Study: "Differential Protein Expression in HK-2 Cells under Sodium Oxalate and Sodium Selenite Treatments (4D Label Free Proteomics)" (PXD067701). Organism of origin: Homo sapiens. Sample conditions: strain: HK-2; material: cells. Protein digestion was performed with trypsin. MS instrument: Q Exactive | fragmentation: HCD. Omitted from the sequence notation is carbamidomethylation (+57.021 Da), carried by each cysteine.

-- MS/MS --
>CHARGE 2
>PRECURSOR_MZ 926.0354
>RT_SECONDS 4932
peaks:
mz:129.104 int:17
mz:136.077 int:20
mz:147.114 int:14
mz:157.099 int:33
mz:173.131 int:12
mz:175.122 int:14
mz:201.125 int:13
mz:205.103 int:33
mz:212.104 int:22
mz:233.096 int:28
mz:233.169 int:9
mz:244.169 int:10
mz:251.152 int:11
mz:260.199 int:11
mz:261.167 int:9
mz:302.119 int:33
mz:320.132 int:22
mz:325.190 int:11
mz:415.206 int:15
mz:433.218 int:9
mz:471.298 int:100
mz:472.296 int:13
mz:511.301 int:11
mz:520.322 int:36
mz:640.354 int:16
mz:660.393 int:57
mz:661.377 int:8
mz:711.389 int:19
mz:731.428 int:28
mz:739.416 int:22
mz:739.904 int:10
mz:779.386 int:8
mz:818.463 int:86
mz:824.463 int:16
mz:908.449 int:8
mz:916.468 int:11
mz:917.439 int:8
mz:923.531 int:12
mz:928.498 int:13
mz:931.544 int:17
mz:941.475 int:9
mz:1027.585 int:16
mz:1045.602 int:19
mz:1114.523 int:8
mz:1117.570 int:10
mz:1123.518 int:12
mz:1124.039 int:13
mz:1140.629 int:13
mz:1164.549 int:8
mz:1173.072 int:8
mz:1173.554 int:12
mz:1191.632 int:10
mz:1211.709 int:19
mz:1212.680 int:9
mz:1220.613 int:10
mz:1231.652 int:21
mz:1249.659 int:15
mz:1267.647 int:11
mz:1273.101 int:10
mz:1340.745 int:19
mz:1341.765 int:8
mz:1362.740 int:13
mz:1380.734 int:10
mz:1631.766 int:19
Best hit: FILHEALVENTIPNIK, 0.99
Molecular formula: C86H139N21O24
Monoisotopic mass: 1850.0302 Da
Precursor mass error: +14.1 ppm
Matched intensity: 32%
Cleavages seen: 10 of 15
Protein: Opioid growth factor receptor-like protein 1 (OGFRL1, Q5TC84)
Residues: 261-276
Interpreted peaks:
ion	m/z
y1-H2O	129.104
y1	147.114
a2	233.169
y2	260.199
internal-IPN	325.190
y4	471.298
b4	511.301
b5	640.354
b6	711.389
b13++	739.416
b7	824.463
b8	923.531
y8	928.498
y9	1027.585
y11	1211.709
b11-H2O	1249.659
b11	1267.647
y12	1340.745
b12-H2O	1362.740
b12	1380.734
Looks chimeric with: TMSIVSYNHLGNNDGENLSAPLQFR, 3+, precursor 926.46. Ions: y1 175.122, b2 233.096, b3 320.132, y6 731.428, y8 931.544, y11 1231.652